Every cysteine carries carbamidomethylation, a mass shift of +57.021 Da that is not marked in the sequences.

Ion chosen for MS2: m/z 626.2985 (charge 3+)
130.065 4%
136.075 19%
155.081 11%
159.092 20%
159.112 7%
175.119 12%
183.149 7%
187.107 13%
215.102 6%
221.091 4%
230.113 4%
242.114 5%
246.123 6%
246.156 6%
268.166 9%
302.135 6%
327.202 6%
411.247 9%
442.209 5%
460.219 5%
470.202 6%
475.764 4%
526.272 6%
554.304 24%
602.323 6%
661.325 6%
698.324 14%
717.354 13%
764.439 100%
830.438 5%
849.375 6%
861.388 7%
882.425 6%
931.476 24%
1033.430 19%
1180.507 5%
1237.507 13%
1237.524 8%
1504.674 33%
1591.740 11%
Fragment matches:
mz,ion
175.119,y1
411.247,y3
526.272,y4
698.324,y6
861.388,y7
1033.430,y9
1180.507,y10
1237.524,y11
1504.674,y14
1591.740,y15
187.107,b2
268.166,b3-18
159.112,a2
242.114,internal SPG
136.075,imm Y
Likeliest peptide: VSVSPGIGFGDYGDDHVR
Estimated probability: 99%
Close rivals: none
Modifications: none
Chemical formula: C82H121N23O28
Calculated mass: 1875.8751 Da
Precursor error: -0.8 ppm
Explained intensity: 37%
Observed mass: 1875.874 Da

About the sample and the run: Organism: Pseudomonas aeruginosa BWHPSA046. Sample conditions: strain: PAO1; material: total cell lysate; extract: streptavidin enrichment of desthiobiotin-clicked proteins. Peptides were produced with trypsin as the protease. These spectra were measured on Q Exactive Plus. These are deconvoluted peaks, so an ion of higher charge, the precursor included, can appear at its 1+ m/z.